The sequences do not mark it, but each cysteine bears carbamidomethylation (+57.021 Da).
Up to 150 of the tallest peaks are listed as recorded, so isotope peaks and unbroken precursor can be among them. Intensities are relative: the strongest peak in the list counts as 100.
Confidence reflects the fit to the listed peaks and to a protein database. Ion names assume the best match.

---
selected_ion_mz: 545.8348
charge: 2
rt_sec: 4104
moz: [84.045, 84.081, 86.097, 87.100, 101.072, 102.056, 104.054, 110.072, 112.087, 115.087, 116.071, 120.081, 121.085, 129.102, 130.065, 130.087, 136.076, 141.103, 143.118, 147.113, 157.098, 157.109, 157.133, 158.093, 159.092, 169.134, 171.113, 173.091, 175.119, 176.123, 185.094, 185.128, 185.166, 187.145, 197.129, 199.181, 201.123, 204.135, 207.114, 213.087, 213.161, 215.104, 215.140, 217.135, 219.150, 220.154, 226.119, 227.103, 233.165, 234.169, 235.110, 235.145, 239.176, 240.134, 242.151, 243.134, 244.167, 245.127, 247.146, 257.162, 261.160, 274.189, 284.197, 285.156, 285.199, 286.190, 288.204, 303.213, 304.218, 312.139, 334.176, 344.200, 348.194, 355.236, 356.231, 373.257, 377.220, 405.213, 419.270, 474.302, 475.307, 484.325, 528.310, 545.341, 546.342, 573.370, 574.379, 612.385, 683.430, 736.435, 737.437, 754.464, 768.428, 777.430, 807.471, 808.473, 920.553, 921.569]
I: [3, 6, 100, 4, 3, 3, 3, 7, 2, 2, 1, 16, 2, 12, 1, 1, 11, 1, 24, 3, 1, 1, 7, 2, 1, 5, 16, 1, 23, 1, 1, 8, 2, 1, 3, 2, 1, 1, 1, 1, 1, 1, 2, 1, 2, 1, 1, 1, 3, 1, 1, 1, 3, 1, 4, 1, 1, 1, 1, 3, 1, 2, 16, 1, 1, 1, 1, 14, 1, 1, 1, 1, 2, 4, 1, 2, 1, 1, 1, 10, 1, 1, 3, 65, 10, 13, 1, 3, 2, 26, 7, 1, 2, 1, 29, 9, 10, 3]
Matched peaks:
175.119  y1
274.189  y2
373.257  y3
474.302  y4
573.370  y5
736.435  y6
807.471  y7
920.553  y8
171.113  b2
284.197  b3
355.236  b4
157.109  y1-H2O
158.093  y1-NH3
257.162  y2-NH3
356.231  y3-NH3
143.118  a2
157.133  internal IA-CO
185.128  internal IA
201.123  internal VT
207.114  internal AY-CO
235.110  internal AY
334.176  internal AYV
348.194  internal IAY
86.097  L/I immonium
112.087  R-NH3 immonium
136.076  Y immonium
87.100  L/I immonium isotope
176.123  y1 isotope
285.199  b3 isotope
475.307  y4 isotope
737.437  y6 isotope
808.473  y7 isotope
Candidates:
1. GIIAYVTVVR 0.99
Mods: none | Molecular formula: C51H87N13O13 | Precursor mass error: +0.4 ppm | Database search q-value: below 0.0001 | Protein: Peptidase, M16 (Pitrilysin) family (MXAN_2092, Q1DAK2) | Order not fixed by the main ion series: G1-I2

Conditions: Organism of origin: Myxococcus xanthus DK 1622. Sample details: strain: DK1622 derivative. Proteins were cut into peptides with trypsin. Instrument = Q Exactive.